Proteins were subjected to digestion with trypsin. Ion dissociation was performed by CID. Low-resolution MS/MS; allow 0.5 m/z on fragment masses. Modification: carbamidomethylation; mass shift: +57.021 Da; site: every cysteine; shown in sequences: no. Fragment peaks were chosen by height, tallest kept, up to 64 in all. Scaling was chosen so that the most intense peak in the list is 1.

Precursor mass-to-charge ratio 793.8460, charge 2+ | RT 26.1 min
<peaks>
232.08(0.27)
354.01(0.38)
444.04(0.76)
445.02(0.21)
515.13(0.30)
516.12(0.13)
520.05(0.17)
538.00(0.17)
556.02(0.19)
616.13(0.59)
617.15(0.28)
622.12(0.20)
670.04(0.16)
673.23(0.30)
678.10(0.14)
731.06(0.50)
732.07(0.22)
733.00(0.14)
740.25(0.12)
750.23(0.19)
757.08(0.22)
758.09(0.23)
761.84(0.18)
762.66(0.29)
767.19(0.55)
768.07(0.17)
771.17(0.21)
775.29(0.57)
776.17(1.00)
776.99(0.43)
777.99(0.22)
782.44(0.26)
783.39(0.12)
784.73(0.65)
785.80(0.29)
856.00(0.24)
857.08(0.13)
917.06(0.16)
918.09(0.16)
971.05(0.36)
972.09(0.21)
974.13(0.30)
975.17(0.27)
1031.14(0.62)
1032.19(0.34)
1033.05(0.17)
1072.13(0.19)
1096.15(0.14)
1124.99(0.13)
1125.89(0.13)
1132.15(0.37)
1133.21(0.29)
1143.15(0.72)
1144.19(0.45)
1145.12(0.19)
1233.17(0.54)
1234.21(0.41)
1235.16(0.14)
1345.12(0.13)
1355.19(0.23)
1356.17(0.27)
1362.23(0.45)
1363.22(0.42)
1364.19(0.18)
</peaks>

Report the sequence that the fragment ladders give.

The 2+ precursor at m/z 793.8460 corresponds to a neutral mass of 1585.677 Da.

For the y series, read from the C-terminus and start from water plus a proton (19.018):
y2 232.08: +213.06 = a gap, perhaps G + R, or N + V
y4 444.04: +211.96 = a gap, perhaps D + P, or L/I + V
y5 515.13: +71.09 = A
y6 616.13: +101.00 = T
y7 731.06: +114.93 = D
y8 917.06: +186.00 = W
y9 974.13: +57.07 = G
y10 1031.14: +57.01 = G
y11 1132.15: +101.01 = T
y12 1233.17: +101.02 = T
y13 1362.23: +129.06 = E
From the last y ion up to MH+: 224.45 = a gap, perhaps H + S

b series, N-terminal residue first, counted from a proton (1.007):
b(n) 354.01: +353.00 = a gap, not read here
b(n) 556.02: +202.01 = a gap, perhaps A + M, or D + S, or T + T
b(n) 670.04: +114.02 = maybe N, or G + G
b(n) 856.00: +185.96 = W
b(n) 971.05: +115.05 = D
b(n) 1072.13: +101.08 = T
b(n) 1143.15: +71.02 = A
b(n) 1355.19: +212.04 = a gap, perhaps D + P, or L/I + V
From the final b ion to the whole peptide (MH+ minus water): 213.48 = a gap, perhaps G + R, or N + V

So far the sequence reads <224.45>ETTGGWDTA<212.04><213.06>, with masses in place of the unread parts.

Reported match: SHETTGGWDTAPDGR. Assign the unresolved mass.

The gap of 224.45 is SH, calculated 224.091.
The gap of 212.04 is PD, calculated 212.080.
The gap of 213.06 is GR, calculated 213.123.
Peptide mass: 1585.676 Da (calculated).

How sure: very high
Fragment assignments:
- 232.08: y2
- 354.01: b3
- 444.04: y4
- 445.02: y4 isotope
- 515.13: y5
- 538.00: b5-H2O
- 556.02: b5
- 616.13: y6
- 670.04: b7
- 678.10: b13 2+
- 731.06: y7
- 732.07: y7 isotope
- 750.23: y14 2+
- 784.73: precursor-H2O 2+
- 856.00: b8
- 857.08: b8 isotope
- 917.06: y8
- 971.05: b9
- 972.09: b9 isotope
- 974.13: y9
- 1031.14: y10
- 1032.19: y10 isotope
- 1072.13: b10
- 1132.15: y11
- 1133.21: y11 isotope
- 1143.15: b11
- 1144.19: b11 isotope
- 1233.17: y12
- 1234.21: y12 isotope
- 1355.19: b13
- 1362.23: y13
- 1363.22: y13 isotope